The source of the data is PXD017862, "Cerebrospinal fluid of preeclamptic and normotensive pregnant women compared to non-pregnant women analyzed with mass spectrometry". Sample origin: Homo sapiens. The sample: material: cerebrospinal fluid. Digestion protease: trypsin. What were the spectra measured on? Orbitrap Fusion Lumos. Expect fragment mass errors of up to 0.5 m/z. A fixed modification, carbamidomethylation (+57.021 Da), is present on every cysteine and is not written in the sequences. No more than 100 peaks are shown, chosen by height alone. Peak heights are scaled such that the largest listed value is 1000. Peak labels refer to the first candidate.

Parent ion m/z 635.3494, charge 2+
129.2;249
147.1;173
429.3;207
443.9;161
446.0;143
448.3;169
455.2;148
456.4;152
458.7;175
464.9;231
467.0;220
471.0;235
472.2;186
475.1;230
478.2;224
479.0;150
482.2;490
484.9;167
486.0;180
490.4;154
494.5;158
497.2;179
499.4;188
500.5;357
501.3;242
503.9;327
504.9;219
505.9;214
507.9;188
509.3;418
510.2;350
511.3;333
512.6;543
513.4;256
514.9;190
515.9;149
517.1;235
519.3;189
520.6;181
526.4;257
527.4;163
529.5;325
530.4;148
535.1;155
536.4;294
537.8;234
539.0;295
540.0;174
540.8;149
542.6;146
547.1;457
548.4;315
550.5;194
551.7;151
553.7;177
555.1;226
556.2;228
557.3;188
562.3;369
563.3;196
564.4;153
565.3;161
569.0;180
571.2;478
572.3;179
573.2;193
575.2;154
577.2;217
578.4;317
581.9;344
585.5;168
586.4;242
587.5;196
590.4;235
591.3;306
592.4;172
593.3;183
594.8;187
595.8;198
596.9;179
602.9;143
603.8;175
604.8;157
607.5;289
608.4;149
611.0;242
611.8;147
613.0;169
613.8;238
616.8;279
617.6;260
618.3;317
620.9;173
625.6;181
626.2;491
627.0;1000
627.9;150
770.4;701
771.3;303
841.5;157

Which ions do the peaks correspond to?
147.1 = y(1); 429.3 = b(4); 500.5 = b(5); 770.4 = y(9); 771.3 = y(9) isotope; 841.5 = y(10)

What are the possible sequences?
KGDKAPGGGGANLK, probability 0.99

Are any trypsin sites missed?
2, after K1 and K4.

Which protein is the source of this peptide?
C-type natriuretic peptide (NPPC, P23582), residues 52 to 65.

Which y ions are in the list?
y1, y9 and y10.